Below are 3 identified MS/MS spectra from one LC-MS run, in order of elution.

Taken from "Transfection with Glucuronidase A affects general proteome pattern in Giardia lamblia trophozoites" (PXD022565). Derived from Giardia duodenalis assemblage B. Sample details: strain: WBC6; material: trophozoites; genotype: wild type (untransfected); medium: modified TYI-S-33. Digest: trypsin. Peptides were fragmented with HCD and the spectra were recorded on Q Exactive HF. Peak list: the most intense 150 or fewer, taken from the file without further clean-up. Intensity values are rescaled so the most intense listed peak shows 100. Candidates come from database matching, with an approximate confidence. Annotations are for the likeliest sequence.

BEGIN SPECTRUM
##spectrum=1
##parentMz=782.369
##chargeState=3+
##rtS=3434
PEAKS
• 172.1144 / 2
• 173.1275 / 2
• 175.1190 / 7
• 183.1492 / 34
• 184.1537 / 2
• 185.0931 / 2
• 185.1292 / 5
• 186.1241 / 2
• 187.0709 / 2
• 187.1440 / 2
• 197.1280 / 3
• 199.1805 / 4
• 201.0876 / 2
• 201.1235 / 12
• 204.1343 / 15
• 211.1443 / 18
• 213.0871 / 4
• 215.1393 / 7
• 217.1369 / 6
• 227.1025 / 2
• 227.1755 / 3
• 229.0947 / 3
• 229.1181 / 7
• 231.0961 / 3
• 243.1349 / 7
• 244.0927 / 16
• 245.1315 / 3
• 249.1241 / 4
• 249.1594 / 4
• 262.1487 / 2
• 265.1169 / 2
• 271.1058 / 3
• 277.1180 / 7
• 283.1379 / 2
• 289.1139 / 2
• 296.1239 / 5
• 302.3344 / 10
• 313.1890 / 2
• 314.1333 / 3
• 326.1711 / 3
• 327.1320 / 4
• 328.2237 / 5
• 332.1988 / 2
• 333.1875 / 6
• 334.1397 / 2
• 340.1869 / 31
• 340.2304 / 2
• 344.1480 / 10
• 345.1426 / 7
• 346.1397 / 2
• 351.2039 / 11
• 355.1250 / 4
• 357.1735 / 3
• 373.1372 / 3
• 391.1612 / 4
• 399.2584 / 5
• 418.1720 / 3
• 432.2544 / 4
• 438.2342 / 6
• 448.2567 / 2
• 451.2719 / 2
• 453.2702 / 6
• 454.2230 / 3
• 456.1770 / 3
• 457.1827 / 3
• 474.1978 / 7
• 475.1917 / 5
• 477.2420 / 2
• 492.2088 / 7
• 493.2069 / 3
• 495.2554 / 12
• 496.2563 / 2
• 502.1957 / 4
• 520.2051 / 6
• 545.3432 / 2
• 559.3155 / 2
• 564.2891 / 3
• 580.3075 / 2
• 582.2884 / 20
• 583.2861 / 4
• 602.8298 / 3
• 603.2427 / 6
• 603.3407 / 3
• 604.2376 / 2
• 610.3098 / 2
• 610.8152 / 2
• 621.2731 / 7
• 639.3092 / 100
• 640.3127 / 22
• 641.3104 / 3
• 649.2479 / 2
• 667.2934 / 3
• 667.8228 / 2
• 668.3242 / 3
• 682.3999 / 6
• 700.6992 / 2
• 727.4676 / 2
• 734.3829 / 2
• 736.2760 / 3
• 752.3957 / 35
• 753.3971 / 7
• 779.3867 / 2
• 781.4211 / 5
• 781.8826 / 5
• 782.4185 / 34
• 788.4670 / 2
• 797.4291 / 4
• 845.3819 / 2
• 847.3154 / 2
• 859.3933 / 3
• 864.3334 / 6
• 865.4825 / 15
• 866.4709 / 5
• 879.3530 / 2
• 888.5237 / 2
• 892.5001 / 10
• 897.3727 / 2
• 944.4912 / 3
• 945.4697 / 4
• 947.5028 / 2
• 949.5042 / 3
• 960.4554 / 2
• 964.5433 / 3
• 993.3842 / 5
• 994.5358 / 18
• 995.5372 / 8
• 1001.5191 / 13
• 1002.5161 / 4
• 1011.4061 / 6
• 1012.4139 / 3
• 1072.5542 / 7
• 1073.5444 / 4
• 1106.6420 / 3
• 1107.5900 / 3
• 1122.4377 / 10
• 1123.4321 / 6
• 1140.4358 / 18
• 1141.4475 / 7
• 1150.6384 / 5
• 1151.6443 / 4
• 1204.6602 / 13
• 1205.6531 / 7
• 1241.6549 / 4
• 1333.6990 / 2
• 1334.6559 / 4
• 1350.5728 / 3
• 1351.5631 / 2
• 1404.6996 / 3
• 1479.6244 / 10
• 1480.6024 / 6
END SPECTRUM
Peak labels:
183.1492,int(PI-CO)
184.1537,int(PI-CO) iso1
186.1241,y2-H2O
187.0709,int(GE)
199.1805,int(LL-CO)
204.1343,y2
211.1443,int(PI)
213.0871,int(ET-H2O)
215.1393,int(IE-CO)
227.1025,int(EP)
227.1755,int(LL)
231.0961,int(ET)
243.1349,int(IE)
244.0927,b3
249.1241,int(TF)
277.1180,int(FE)
283.1379,y6-NH3^2
289.1139,int(GSGS)
327.1320,b4-H2O
340.1869,int(EPI)
345.1426,b4
351.2039,y3
355.1250,int(EDQ-H2O)
373.1372,int(EDQ)
391.1612,int(DQF)
438.2342,y4
453.2702,int(PIEL)
474.1978,b5-H2O
477.2420,y5-H2O
492.2088,b5
495.2554,y5
496.2563,y5 iso1
520.2051,int(FEDQ)
582.2884,y6
602.8298,y12^2
603.2427,b6-H2O
639.3092,y7
640.3127,y7 iso1
641.3104,y7 iso2
734.3829,y8-H2O
736.2760,b7
752.3957,y8
753.3971,y8 iso1
847.3154,b8-NH3
864.3334,b8
865.4825,y9
993.3842,b9-H2O
994.5358,y10
995.5372,y10 iso1
1011.4061,b9
1012.4139,b9 iso1
1107.5900,y11
1122.4377,b10-H2O
1123.4321,b10-H2O iso1
1140.4358,b10
1141.4475,b10 iso1
1204.6602,y12
1205.6531,y12 iso1
1333.6990,y13
1350.5728,b12
1479.6244,b13
What it could be:
1) GGETFEDQFEPIELLGSGSFGK via the M+1 peak | secure, 99%
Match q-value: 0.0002

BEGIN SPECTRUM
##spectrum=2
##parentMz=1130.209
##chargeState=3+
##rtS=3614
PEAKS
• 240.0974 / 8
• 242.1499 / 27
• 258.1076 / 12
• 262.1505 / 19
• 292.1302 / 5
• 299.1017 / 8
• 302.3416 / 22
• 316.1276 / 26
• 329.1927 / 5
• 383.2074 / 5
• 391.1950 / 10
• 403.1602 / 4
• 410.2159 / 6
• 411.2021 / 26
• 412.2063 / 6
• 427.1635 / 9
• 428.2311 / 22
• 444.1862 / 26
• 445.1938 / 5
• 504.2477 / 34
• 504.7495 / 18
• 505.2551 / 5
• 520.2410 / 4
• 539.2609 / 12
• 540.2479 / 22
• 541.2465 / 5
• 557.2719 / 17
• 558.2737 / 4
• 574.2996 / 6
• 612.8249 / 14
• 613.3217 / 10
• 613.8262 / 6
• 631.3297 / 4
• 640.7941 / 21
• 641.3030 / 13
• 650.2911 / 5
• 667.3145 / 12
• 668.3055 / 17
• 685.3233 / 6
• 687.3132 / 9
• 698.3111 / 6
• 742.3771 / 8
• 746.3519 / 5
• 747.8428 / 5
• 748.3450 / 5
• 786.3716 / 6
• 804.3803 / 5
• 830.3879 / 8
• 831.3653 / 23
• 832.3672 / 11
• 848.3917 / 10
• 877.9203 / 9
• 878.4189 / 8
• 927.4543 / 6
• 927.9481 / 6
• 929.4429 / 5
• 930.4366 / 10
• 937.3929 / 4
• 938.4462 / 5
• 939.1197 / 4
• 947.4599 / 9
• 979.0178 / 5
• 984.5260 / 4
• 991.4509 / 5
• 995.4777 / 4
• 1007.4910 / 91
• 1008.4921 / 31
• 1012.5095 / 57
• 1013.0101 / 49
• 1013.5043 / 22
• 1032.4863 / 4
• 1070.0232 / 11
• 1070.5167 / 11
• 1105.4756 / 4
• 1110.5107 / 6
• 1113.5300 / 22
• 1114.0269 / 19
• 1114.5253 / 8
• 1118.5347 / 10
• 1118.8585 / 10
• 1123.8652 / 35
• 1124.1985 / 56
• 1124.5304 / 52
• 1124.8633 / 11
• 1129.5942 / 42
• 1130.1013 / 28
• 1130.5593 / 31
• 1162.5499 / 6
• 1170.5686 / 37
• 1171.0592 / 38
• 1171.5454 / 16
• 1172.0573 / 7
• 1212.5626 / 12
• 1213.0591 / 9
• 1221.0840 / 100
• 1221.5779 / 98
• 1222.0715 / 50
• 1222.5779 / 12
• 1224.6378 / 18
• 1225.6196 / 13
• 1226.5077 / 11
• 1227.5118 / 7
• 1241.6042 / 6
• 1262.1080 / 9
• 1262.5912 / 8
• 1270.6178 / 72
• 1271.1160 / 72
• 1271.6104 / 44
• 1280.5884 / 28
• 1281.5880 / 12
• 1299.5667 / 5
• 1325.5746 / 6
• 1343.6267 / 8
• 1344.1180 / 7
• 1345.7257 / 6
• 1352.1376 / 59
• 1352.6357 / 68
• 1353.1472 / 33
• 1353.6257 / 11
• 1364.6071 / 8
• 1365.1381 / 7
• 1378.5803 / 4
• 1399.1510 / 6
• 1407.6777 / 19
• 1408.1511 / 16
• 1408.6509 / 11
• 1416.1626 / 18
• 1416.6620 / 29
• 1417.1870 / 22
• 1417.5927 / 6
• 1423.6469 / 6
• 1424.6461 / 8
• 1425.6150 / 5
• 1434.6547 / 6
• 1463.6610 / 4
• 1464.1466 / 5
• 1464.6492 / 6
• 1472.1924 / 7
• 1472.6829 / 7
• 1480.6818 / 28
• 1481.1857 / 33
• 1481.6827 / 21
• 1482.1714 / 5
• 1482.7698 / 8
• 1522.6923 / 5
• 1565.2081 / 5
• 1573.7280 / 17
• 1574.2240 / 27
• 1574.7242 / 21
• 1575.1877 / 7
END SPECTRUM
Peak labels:
240.0974,int(EQ-H2O)
242.1499,b2
258.1076,int(EQ)
262.1505,y2
292.1302,int(QY)
316.1276,int(WE)
391.1950,y3
410.2159,b3-H2O
411.2021,b3-NH3
412.2063,b3-NH3 iso1
428.2311,b3
444.1862,int(WEQ)
445.1938,int(WEQ) iso1
504.2477,y8^2
504.7495,y8^2 iso1
505.2551,y8^2 iso2
520.2410,y4
539.2609,b4-H2O
540.2479,b4-NH3
541.2465,b4-NH3 iso1
557.2719,b4
558.2737,b4 iso1
640.7941,y11^2
667.3145,y5
668.3055,b5-NH3
685.3233,b5
698.3111,y12^2
747.8428,y13^2
748.3450,y13^2 iso1
804.3803,y14^2
830.3879,b6-H2O
831.3653,b6-NH3
832.3672,b6-NH3 iso1
848.3917,b6
877.9203,y15^2
878.4189,y15^2 iso1
927.4543,y16^2
927.9481,y16^2 iso1
929.4429,b7-H2O
930.4366,b7-NH3
947.4599,b7
1007.4910,y8
1008.4921,y8 iso1
1012.5095,y18^2
1013.0101,y18^2 iso1
1013.5043,y18^2 iso2
1070.0232,y19^2
1070.5167,y19^2 iso1
1105.4756,y9-NH3
1113.5300,y20^2
1114.0269,y20^2 iso1
1114.5253,y20^2 iso2
1123.8652,p-H2O^3
1124.1985,p-H2O^3 iso1
1124.5304,p-H2O^3 iso2
1124.8633,p-H2O^3 iso3
1162.5499,b9
1170.5686,y21^2
1212.5626,y22-NH3^2
1213.0591,y22-NH3^2 iso1
1221.0840,y22^2
1221.5779,y22^2 iso1
1222.0715,y22^2 iso2
1222.5779,y22^2 iso3
1262.1080,y23-NH3^2
1262.5912,y11-H2O
1270.6178,y23^2
1271.1160,y23^2 iso1
1271.6104,y23^2 iso2
1280.5884,y11
1281.5880,y11 iso1
1343.6267,y24-NH3^2
1344.1180,y24-NH3^2 iso1
1352.1376,y24^2
1352.6357,y24^2 iso1
1353.1472,y24^2 iso2
1364.6071,b11
1378.5803,y12-NH3
1407.6777,y25-NH3^2
1416.1626,y25^2
1416.6620,y25^2 iso1
1472.1924,y26-NH3^2
1472.6829,y26-NH3^2 iso1
1480.6818,y26^2
1481.1857,y26^2 iso1
1481.6827,y26^2 iso2
1565.2081,y27-NH3^2
1573.7280,y27^2
1574.2240,y27^2 iso1
1574.7242,y27^2 iso2
What it could be:
1) QLWEQYVTNSDGIVFLVDSADPSRFEESR via the M+1 peak | secure, 99%
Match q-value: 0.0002

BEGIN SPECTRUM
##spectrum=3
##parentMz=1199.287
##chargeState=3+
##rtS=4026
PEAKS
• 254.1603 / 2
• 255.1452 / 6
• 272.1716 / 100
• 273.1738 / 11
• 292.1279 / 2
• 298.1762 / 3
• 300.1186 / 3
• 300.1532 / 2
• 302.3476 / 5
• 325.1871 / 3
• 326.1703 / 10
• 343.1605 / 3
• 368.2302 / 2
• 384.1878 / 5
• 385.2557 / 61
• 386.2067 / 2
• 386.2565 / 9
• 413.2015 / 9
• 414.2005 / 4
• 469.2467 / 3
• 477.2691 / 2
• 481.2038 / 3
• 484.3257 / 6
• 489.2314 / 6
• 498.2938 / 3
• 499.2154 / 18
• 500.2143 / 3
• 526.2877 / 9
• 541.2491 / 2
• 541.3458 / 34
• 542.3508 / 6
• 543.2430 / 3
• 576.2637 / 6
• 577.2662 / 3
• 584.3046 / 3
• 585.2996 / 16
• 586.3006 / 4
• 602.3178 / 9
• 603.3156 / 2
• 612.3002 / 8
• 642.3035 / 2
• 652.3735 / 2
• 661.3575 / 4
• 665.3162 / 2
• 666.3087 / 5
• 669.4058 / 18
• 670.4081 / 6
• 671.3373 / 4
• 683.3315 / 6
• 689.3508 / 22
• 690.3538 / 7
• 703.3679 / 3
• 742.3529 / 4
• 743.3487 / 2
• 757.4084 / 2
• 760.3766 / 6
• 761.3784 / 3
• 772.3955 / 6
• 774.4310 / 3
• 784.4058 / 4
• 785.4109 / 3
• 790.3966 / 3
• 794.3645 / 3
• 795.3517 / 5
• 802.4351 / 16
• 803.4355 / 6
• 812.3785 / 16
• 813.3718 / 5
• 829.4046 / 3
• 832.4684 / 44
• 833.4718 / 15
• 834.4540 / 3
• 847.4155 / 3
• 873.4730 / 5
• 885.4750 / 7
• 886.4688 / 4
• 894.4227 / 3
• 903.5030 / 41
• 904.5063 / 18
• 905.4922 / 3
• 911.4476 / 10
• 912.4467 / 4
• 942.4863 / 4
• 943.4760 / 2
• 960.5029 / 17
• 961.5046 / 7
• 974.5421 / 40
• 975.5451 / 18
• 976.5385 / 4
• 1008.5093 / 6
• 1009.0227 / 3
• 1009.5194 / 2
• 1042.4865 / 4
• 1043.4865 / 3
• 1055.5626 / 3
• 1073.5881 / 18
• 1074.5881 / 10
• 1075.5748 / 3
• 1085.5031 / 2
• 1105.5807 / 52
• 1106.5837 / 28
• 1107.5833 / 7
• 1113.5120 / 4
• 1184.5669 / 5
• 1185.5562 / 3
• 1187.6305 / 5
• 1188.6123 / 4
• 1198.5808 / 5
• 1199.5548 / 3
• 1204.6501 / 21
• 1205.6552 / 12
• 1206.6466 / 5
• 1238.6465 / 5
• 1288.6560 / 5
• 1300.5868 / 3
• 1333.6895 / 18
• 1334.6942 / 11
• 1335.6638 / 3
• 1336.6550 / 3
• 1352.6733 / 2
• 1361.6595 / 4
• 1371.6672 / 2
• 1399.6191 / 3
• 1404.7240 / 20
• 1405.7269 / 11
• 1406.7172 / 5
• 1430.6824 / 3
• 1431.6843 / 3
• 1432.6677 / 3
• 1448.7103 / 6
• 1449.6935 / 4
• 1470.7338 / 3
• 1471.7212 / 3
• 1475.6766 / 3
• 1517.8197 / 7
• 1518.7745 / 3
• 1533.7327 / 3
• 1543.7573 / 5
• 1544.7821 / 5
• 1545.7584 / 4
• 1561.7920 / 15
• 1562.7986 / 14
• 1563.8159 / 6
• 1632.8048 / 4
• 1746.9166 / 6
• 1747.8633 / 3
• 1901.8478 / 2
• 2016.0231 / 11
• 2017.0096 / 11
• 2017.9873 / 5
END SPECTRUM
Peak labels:
254.1603,y2-H2O
255.1452,y2-NH3
272.1716,y2
273.1738,y2 iso1
292.1279,int(YQ)
298.1762,b3
300.1186,int(SPD)
300.1532,int(DLA)
326.1703,int(PDI)
343.1605,int(NDL)
368.2302,y3-NH3
385.2557,y3
386.2067,int(TGIN)
386.2565,y3 iso1
413.2015,b4
414.2005,int(ANDL)
484.3257,y4
489.2314,int(PDIY)
498.2938,a5
526.2877,b5
541.3458,y5
542.3508,y5 iso1
602.3178,int(PDIYI)
603.3156,int(PDIYI) iso1
652.3735,y6-NH3
661.3575,a6
669.4058,y6
670.4081,y6 iso1
671.3373,b6-H2O
689.3508,b6
690.3538,b6 iso1
703.3679,int(PDIYIT)
802.4351,b7
803.4355,b7 iso1
832.4684,y7
833.4718,y7 iso1
885.4750,b8-H2O
903.5030,y8
904.5063,y8 iso1
942.4863,b9-H2O
960.5029,b9
961.5046,b9 iso1
974.5421,y9
975.5451,y9 iso1
1073.5881,b10
1074.5881,b10 iso1
1105.5807,y10
1106.5837,y10 iso1
1107.5833,y10 iso2
1187.6305,b11
1204.6501,y11
1205.6552,y11 iso1
1333.6895,y12
1334.6942,y12 iso1
1404.7240,y13
1405.7269,y13 iso1
1431.6843,b13-NH3
1448.7103,b13
1517.8197,y14
1561.7920,b14
1562.7986,b14 iso1
What it could be:
1) ISPDIYITGINTC[Carbamidomethyl]IP[Oxidation]TANDLAEVMAAYQGVIPR via the M+3 peak | probable, 90%